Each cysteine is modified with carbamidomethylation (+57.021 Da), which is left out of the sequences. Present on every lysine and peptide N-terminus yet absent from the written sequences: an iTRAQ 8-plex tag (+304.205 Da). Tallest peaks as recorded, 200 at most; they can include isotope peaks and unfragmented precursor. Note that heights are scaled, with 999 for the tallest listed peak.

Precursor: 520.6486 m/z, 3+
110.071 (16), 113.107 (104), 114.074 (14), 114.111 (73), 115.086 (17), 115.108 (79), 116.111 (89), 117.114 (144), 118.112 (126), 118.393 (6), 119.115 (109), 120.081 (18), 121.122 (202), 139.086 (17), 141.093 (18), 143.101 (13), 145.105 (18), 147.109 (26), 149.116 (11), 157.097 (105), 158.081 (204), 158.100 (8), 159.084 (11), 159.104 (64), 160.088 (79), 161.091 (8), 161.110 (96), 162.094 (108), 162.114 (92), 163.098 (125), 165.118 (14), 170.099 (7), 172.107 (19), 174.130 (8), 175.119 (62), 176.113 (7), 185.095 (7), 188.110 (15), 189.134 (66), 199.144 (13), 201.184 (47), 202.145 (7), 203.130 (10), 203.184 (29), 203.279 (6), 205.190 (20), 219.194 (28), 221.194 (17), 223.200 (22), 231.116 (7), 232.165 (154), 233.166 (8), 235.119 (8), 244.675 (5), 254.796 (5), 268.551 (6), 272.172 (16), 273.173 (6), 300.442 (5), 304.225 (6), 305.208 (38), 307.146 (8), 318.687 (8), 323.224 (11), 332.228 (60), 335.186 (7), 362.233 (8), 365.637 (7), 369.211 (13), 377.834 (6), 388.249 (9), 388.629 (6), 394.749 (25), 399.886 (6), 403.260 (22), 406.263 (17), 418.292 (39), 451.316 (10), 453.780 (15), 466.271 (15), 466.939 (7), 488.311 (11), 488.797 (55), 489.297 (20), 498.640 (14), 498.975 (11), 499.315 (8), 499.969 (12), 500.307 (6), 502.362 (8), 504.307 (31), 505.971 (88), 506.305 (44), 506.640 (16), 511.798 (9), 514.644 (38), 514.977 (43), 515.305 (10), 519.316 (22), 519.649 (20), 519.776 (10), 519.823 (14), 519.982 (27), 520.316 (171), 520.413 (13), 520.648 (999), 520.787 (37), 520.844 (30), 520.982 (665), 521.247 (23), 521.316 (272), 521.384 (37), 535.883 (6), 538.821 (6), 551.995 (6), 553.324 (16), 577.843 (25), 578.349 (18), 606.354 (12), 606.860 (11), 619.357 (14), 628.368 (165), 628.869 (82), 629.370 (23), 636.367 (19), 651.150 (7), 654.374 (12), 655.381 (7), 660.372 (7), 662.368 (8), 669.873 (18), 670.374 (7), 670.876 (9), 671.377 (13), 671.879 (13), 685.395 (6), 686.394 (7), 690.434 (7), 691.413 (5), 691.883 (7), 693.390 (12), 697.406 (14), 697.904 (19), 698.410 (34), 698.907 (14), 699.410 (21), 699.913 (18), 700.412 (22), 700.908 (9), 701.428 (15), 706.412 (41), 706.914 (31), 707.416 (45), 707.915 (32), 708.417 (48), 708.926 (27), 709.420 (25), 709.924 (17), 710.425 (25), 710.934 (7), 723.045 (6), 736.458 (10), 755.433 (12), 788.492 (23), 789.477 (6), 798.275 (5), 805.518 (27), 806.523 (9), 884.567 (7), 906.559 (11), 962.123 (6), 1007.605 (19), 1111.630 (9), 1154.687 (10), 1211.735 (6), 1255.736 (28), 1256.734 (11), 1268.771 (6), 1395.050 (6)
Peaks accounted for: 175.119 (y1), 805.518 (y4), 403.260 (y4++), 906.559 (y5), 453.780 (y5++), 1007.605 (y6), 504.307 (y6++), 1154.687 (y7), 577.843 (y7++), 406.263 (b1), 553.324 (b2), 654.374 (b3), 755.433 (b4), 788.492 (y4-NH3), 394.749 (y4-NH3++), 636.367 (b3-H2O), 514.644 (p-H2O+++), 514.977 (p-NH3+++), 520.648 (p+++), 113.107 (reporter ion), 114.111 (reporter ion), 115.108 (reporter ion), 116.111 (reporter ion), 117.114 (reporter ion), 118.112 (reporter ion), 119.115 (reporter ion), 121.122 (reporter ion), 520.982 (p+++ M+1), 521.316 (p+++ M+2), 578.349 (y7++ M+1), 655.381 (b3 M+1), 806.523 (y4 M+1)
Likeliest peptide: TFTTPTKR 0.90
Modifications: only the fixed ones | Formula: C56[13C]14H118N18[15N]2O19 | Calculated monoisotopic mass: 1558.9293 Da | Precursor error: -3.4 ppm | Share of listed intensity explained: 48% | Cleavages seen: 5 of 7

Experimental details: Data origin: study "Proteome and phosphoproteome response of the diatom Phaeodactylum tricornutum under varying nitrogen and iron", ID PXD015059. The sample was taken from Phaeodactylum tricornutum. Experimental condition: material: cells. Enzyme used for proteolysis: trypsin. Note that the instrument was LTQ Orbitrap Velos.